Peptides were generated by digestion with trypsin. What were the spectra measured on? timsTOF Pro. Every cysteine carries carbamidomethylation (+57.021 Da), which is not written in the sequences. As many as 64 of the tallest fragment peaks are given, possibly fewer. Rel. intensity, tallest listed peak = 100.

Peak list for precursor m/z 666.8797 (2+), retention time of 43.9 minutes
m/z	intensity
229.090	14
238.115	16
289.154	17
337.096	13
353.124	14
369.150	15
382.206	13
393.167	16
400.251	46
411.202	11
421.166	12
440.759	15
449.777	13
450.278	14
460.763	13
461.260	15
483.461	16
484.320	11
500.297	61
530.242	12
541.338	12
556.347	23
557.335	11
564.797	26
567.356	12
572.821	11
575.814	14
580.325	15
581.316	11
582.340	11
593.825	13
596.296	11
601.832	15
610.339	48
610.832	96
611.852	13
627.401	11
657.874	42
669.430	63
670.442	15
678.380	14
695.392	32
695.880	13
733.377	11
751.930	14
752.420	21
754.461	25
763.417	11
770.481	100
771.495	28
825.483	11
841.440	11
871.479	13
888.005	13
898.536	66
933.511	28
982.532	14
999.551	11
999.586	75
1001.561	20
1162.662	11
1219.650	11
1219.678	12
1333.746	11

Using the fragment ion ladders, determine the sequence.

At charge 2+, a precursor m/z of 666.8797 gives a neutral mass of 1331.745 Da.

Starting from water plus a proton (19.018), the y series reads from the C-terminus:
y? 400.251: +381.233 = a gap (residues unknown)
y? 556.347: +156.096 = R
y? 669.430: +113.083 = L/I
y? 770.481: +101.051 = T
y? 898.536: +128.055 = Q
y? 999.586: +101.050 = T
y? 1162.662: +163.076 = Y
y? 1219.678: +57.016 = G
Step from the last y ion to MH+: 113.07 = L/I

What the steps support is LGYTQTLR[381.233]; they leave the rest open. L = Leu or Ile.

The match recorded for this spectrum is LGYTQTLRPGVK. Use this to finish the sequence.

The gap of 381.233 is PGVK, calculated 381.238.
Whole peptide: calculated 1331.756 Da, measured 1331.745.

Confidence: 99%
Identified fragments: 400.251 y4, 440.759 y8-18(2+), 449.777 y8(2+), 450.278 y8(2+)+i, 500.297 y9(2+), 556.347 y5, 572.821 y10-18(2+), 593.825 b11(2+), 601.832 y11-17(2+), 610.339 y11(2+), 657.874 prec-18(2+), 669.430 y6, 770.481 y7, 898.536 y8, 933.511 b8, 999.586 y9, 1162.662 y10, 1219.678 y11